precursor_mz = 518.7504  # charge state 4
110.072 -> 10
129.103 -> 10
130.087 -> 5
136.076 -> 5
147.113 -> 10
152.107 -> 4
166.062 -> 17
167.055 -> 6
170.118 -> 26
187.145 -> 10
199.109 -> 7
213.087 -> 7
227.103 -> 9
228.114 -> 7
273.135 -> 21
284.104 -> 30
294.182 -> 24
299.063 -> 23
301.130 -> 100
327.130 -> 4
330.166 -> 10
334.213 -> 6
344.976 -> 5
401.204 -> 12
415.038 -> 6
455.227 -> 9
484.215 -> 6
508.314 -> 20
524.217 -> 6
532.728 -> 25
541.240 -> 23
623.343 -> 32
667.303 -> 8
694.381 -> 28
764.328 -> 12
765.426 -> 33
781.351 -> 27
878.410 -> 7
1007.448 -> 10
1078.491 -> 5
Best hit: YHPDKNPDNPEAADK[hydroxyisobutyryl]FK (90%)
Mods: hydroxyisobutyrylation on K15
Formula: C92H134N24O31
Theoretical neutral mass: 2070.9647 Da
Backbone bonds with an ion: 8 of 16
Order taken from the database: Y1-H2, P3-D8, P10-A12
Peaks accounted for: 110.072 (imm H) | 129.103 (y1-18) | 130.087 (y1-17) | 136.076 (imm Y) | 147.113 (y1) | 199.109 (int. PE-28) | 213.087 (int. PD) | 227.103 (int. PE) | 273.135 (a2) | 294.182 (y2) | 301.130 (b2) | 327.130 (int. NPD) | 330.166 (int. DK[hydroxyisobutyryl]) | 401.204 (int. ADK[hydroxyisobutyryl]) | 455.227 (int. PDKN) | 484.215 (b8^2) | 508.314 (y3) | 532.728 (b9-17^2) | 541.240 (b9^2) | 623.343 (y4) | 667.303 (int. PDKNPD) | 694.381 (y5)

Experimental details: The sample was prepared from Mus musculus. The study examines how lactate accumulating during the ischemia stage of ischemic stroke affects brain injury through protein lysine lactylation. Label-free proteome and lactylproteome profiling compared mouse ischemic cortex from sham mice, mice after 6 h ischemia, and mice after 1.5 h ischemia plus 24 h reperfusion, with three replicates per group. Digest: trypsin. The fragmentation method was HCD, and the measurements were made on Q Exactive Plus.